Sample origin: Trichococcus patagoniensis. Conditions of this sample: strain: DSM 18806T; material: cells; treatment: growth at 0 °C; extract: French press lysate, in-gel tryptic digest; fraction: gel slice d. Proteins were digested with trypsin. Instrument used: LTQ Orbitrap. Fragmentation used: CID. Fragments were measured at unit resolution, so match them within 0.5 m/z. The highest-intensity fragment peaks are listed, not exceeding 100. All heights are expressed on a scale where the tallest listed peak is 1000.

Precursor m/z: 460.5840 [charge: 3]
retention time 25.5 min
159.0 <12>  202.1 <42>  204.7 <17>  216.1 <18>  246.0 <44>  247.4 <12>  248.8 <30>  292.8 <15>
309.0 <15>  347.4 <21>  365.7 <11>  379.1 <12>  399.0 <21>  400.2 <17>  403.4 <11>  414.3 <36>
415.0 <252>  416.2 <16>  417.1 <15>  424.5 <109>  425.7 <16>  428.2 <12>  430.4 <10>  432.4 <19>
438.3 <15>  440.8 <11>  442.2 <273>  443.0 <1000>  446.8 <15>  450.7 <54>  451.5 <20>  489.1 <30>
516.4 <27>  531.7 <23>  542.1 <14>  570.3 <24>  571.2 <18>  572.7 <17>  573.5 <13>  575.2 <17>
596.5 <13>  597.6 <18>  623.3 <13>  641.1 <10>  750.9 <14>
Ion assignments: 415.0 is y7 2+ | 424.5 is b8-NH3 2+ | 202.1 is y3 2+ | 489.1 is b9 2+ | 516.4 is y4
Match: HAEVDAQLIEVR
P(correct): 85%
Mods: none; Theoretical neutral mass: 1378.7205 Da; Precursor error: +7.0 ppm; Intensity explained: 19%; Cleavages seen: 3 of 11; Protein: ATP synthase subunit b (atpF, A0A2T5IN75); Species: Trichococcus patagoniensis; Neutral mass: 1378.730 Da